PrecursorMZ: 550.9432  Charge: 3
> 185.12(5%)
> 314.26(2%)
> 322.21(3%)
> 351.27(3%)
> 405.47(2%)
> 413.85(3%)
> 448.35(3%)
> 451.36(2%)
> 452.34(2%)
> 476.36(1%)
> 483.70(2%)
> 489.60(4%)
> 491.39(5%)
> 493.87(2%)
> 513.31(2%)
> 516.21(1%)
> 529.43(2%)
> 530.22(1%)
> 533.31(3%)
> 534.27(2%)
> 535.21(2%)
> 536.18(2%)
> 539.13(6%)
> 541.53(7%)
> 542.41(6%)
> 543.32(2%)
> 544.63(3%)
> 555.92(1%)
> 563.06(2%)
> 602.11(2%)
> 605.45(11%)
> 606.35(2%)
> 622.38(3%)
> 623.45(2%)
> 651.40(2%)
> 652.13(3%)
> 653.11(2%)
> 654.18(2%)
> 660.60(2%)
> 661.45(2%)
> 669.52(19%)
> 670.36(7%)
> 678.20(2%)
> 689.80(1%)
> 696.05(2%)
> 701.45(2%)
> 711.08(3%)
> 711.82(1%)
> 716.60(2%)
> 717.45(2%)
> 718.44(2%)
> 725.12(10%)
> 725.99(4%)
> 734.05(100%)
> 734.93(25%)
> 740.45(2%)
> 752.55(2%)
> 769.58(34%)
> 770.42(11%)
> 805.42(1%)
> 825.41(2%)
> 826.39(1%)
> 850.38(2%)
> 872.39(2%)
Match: LAEQVERFDDMVAK (99%)
Modifications: none
Molecular formula: C71H115N19O24S
Calculated mass: 1649.8083 Da
Mass error: -0.3 ppm
Explained intensity: 57%
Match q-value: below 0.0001
Residues whose order the peaks leave open: F8-D10, M11-V12, A13-K14
Peak identities: 185.12 is b(2)+, 448.35 is y(4)+, 491.39 is y(8)++, 541.53 is b(5)+, 605.45 is y(10)++, 669.52 is y(11)++, 717.45 is b(12)++, 725.12 is y(12)-H2O++, 734.05 is y(12)++, 769.58 is y(13)++, 825.41 is y(7)+

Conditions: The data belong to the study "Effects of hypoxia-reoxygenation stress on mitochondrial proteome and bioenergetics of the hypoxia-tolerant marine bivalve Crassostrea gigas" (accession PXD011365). Source species: Magallana gigas. The sample: material: gill mitochondria; extract: phosphoprotein-enriched mitochondrial proteins. Digest: trypsin. Expect fragment mass errors of up to 0.5 m/z.